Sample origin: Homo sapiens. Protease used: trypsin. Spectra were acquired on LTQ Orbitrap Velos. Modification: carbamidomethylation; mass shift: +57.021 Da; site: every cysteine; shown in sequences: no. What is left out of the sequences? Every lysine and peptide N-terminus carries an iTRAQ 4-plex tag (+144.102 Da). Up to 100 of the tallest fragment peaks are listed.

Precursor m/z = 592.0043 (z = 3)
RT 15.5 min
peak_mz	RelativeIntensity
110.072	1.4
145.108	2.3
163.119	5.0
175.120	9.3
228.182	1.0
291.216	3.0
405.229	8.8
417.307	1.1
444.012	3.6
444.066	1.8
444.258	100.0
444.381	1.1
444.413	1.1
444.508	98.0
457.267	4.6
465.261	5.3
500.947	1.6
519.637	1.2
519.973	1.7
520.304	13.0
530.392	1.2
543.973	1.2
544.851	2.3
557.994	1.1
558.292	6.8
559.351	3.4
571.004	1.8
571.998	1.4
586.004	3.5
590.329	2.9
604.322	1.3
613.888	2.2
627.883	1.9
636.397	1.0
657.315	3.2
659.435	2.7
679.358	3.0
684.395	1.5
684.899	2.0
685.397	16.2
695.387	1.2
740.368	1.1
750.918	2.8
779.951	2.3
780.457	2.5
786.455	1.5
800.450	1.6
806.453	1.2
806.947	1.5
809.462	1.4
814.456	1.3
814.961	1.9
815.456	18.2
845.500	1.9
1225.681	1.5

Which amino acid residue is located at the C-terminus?
Arginine, R.

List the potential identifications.
- KIEGEKHDMVR	99%

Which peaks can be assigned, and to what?
175.120: y1 +R; 405.229: y3 +MV; 657.315: y5 +HD; 465.261: y6(2+) +K; 558.292: y8(2+) +GE; 679.358: y10(2+) +IE; 417.307: b1 +K; 530.392: b2 +I; 659.435: b3 +E; 845.500: b5 +GE; 559.351: b6(2+) +K; 627.883: b7(2+) +H; 685.397: b8(2+) +D; 750.918: b9(2+) +M; 800.450: b10(2+) +V; 586.004: precursor-H2O(3+); 110.072: H immonium

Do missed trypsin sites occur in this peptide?
2 missed: after K1 and K6.

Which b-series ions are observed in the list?
b1, b2, b3, b5, b6, b7, b8, b9 and b10.

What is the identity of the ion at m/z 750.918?
The ion b9(2+) gives the peak at m/z 750.918; it corresponds to the first 9 residues (KIEGEKHDM), charge 2+.